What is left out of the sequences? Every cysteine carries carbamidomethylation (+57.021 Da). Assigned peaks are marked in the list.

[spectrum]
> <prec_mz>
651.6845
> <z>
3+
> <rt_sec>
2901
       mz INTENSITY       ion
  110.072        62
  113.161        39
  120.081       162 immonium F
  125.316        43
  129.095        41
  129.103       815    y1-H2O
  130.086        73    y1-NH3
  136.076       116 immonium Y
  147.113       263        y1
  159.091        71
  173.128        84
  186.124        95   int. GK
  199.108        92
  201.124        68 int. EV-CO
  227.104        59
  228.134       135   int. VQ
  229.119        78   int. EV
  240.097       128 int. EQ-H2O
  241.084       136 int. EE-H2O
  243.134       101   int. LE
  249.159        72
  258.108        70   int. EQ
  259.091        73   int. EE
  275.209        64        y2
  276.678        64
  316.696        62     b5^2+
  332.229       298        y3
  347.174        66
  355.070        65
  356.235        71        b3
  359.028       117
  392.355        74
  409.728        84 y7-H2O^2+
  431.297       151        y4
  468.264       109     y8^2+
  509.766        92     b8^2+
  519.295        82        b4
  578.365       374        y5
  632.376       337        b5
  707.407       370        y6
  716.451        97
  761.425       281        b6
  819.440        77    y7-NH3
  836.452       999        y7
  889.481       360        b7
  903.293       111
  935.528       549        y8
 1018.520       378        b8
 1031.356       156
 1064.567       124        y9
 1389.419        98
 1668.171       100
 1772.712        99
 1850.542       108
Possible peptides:
1) KVQYLEQEVEEFVGKK - confident
PTMs: none | Formula: C89H141N21O28 | Share of listed intensity explained: 81% | Bond coverage: 13 of 15 | Measured neutral mass: 1952.032 Da | Order not fixed by the main ion series: K1-Q3

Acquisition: The sample was prepared from Homo sapiens. How were the ions fragmented? By HCD.